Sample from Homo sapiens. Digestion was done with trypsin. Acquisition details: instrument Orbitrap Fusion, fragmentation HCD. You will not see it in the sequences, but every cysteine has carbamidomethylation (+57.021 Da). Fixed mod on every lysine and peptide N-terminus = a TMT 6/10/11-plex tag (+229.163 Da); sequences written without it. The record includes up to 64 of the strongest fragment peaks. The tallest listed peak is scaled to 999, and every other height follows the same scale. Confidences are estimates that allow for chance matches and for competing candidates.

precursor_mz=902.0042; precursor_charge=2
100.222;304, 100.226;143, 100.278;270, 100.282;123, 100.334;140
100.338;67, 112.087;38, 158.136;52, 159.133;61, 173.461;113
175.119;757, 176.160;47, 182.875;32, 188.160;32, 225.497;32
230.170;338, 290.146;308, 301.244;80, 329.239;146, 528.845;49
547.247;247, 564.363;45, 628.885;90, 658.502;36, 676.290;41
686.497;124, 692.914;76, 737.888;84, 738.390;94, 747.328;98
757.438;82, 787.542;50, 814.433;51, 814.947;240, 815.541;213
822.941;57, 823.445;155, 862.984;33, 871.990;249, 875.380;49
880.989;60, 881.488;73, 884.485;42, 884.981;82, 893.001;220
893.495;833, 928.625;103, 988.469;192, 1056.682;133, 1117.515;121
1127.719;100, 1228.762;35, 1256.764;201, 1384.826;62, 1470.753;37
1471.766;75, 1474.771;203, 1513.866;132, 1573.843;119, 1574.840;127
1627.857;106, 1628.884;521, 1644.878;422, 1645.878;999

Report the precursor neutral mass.
(m/z − 1.00728) × 2 = 1801.994 Da.

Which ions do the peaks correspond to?
112.087 R-NH3 immonium, 175.119 y1, 230.170 intact tag, 290.146 y2, 301.244 a1, 329.239 b1, 528.845 b5^2, 547.247 y4, 564.363 b6^2, 628.885 b7^2, 658.502 a2, 676.290 y5, 686.497 b2, 692.914 b8^2, 737.888 y10^2, 738.390 y10^2 13C, 747.328 y6, 757.438 b9^2, 787.542 a3, 814.947 b10^2, 815.541 b3, 875.380 y7, 893.001 parent-H2O^2, 893.495 parent-NH3^2, 928.625 b4, 988.469 y8, 1056.682 b5, 1117.515 y9, 1127.719 b6, 1228.762 a7, 1256.764 b7, 1384.826 b8, 1474.771 y10, 1513.866 b9, 1628.884 b10

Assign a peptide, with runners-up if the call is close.
1) VKELQAEQEDR (secure, 99%)

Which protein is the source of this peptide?
Vigilin (HDLBP, Q00341), residues 1038 to 1048.

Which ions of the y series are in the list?
y1, y2, y4, y5, y6, y7, y8, y9 and y10.

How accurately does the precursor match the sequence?
Referenced to the computed m/z of 902.0043, the error is -0.1 ppm.

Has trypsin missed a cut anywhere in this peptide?
Total missed: 1 (after K2).